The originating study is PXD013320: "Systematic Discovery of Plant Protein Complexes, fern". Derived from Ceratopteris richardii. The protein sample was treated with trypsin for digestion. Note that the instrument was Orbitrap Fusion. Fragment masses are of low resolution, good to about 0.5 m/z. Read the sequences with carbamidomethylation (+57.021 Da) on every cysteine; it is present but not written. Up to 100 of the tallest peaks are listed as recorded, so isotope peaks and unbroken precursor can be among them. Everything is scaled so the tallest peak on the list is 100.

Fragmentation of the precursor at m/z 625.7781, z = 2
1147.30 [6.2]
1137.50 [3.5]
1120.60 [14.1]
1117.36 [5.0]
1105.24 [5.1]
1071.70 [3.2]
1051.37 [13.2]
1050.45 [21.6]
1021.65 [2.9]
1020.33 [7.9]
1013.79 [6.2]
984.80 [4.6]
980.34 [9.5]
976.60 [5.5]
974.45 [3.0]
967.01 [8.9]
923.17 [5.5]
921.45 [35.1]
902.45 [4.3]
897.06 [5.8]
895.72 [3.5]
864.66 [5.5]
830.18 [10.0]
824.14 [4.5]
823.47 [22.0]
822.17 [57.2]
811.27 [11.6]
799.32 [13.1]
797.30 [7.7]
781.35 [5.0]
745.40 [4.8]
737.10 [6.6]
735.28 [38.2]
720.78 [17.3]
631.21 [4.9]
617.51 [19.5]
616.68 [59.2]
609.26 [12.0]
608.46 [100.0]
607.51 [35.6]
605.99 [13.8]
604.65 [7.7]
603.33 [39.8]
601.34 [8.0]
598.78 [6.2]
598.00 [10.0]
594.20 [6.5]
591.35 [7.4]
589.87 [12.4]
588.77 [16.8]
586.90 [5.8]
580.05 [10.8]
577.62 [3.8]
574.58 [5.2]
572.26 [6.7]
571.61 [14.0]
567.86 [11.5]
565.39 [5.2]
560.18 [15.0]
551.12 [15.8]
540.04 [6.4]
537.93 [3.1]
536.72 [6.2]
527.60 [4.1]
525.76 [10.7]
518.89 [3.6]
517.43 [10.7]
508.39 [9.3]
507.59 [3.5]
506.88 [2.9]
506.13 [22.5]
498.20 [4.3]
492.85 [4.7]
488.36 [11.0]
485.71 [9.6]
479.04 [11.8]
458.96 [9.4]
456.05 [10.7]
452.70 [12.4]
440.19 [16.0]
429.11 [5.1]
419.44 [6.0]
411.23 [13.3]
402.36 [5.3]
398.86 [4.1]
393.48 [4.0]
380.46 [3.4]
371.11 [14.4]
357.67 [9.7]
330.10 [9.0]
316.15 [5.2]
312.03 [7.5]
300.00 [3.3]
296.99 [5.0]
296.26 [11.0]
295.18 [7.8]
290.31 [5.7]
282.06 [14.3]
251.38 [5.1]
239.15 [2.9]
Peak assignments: y2 +DR (290.31), y4 +SE (506.13), y6 +ND (735.28), y7 +S (822.17), y8 +V (921.45), y9 +E (1050.45), y9 2+ (525.76), y10 +S (1137.50), b3 +LSE (330.10), b4 +V (429.11), b7 +SND (745.40), b3-H2O (312.03), b4-H2O (411.23), b5-H2O (498.20), precursor-H2O 2+ (616.68), y9 13C (1051.37)
Match: LSEVSNDSEDR
Probability: 99%
Chemical formula: C48H79N15O24 | Precursor error: -0.5 ppm | Intensity explained: 27% | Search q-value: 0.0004 | Protein match: Uncharacterized protein (KP509_04G021100, A0A8T2UXX3) | Location: 277-287 | Species: Ceratopteris richardii | Residues the ladder does not order: N6-D7, S8-E9, D10-R11